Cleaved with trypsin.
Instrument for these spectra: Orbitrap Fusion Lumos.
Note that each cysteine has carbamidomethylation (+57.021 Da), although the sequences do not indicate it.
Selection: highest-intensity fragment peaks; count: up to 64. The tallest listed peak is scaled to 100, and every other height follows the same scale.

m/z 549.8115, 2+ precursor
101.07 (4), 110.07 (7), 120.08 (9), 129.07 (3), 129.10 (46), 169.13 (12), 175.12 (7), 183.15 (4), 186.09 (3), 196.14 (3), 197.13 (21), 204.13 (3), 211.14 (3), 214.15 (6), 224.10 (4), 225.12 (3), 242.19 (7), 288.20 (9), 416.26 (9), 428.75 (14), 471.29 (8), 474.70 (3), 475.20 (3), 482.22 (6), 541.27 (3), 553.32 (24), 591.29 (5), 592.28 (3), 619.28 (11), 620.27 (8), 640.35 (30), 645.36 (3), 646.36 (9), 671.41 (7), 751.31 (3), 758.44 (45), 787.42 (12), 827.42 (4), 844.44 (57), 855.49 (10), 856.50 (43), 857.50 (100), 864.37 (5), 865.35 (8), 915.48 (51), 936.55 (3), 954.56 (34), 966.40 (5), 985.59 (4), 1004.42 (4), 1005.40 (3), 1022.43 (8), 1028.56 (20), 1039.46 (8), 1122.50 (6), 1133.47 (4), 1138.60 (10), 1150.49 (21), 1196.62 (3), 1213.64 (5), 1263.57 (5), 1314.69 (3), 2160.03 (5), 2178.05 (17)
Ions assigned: 204.13 y2, 471.29 y5, 671.41 y7, 758.44 y8, 857.50 y9, 954.56 y10, 129.10 y1-18, 936.55 y10-18, 224.10 b3-18
Best match: GSPVSSLPAVGK [99%]
Modified residues: none; Calculated mass: 1097.6081 Da; Mass error: +0.3 ppm; Bonds covered: 6 of 11; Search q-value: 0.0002; Measured neutral mass: 1097.608 Da; Residues the ladder does not order: G1-S2, S6-L7, P8-V10, G11-K12